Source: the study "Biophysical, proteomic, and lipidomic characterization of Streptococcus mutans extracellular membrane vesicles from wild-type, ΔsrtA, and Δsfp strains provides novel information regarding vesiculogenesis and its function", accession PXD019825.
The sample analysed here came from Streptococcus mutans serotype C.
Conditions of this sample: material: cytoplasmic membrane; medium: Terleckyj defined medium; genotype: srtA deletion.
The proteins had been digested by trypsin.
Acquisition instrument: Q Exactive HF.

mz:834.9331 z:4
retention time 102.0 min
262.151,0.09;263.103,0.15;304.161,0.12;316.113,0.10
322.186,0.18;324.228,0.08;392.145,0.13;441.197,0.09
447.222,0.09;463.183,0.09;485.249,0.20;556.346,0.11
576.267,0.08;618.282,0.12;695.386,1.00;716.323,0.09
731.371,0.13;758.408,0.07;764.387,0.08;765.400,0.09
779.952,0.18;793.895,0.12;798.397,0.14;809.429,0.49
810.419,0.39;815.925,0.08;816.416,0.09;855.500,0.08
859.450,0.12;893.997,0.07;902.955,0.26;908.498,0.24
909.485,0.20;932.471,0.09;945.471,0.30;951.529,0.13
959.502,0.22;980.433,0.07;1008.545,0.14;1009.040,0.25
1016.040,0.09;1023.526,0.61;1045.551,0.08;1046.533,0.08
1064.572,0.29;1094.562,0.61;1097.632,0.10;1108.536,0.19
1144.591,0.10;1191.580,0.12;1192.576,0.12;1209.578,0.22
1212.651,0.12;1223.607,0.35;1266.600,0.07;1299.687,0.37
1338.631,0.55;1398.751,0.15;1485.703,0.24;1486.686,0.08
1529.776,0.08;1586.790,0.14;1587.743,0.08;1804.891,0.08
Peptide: KTPEVDQFYTPLLSSTMVSDELE(me)RPNVVK
P(correct): 0.70
Competing matches: KTPEVDQFYTPLLSSTMVSDELER(me)PNVVK (confidence 0.15); KTPEVDQFYTPLLSSTMVSDE(me)LERPNVVK (confidence 0.05)
Positional isomers that this scan does not fully resolve.
Protein's organism: Streptococcus mutans
What each peak is under the best match:
262.151,0.09 unassigned;263.103,0.15 unassigned;304.161,0.12 unassigned;316.113,0.10 unassigned
322.186,0.18 unassigned;324.228,0.08 internal PLL;392.145,0.13 unassigned;441.197,0.09 internal PEVD
447.222,0.09 unassigned;463.183,0.09 unassigned;485.249,0.20 unassigned;556.346,0.11 y5
576.267,0.08 unassigned;618.282,0.12 unassigned;695.386,1.00 unassigned;716.323,0.09 internal PEVDQF
731.371,0.13 unassigned;758.408,0.07 unassigned;764.387,0.08 unassigned;765.400,0.09 y13(2+)
779.952,0.18 unassigned;793.895,0.12 unassigned;798.397,0.14 b7;809.429,0.49 unassigned
810.419,0.39 b14(2+);815.925,0.08 y14(2+);816.416,0.09 unassigned;855.500,0.08 y7
859.450,0.12 y15(2+);893.997,0.07 unassigned;902.955,0.26 y16(2+);908.498,0.24 unassigned
909.485,0.20 unassigned;932.471,0.09 unassigned;945.471,0.30 b8;951.529,0.13 unassigned
959.502,0.22 y17(2+);980.433,0.07 unassigned;1008.545,0.14 unassigned;1009.040,0.25 unassigned
1016.040,0.09 y18(2+);1023.526,0.61 unassigned;1045.551,0.08 unassigned;1046.533,0.08 unassigned
1064.572,0.29 y19(2+);1094.562,0.61 unassigned;1097.632,0.10 y9;1108.536,0.19 b9
1144.591,0.10 unassigned;1191.580,0.12 b10-H2O;1192.576,0.12 b10-H2O+i;1209.578,0.22 b10
1212.651,0.12 y10;1223.607,0.35 unassigned;1266.600,0.07 unassigned;1299.687,0.37 y11
1338.631,0.55 unassigned;1398.751,0.15 y12;1485.703,0.24 unassigned;1486.686,0.08 unassigned
1529.776,0.08 y13;1586.790,0.14 b28-H2O(2+);1587.743,0.08 unassigned;1804.891,0.08 y16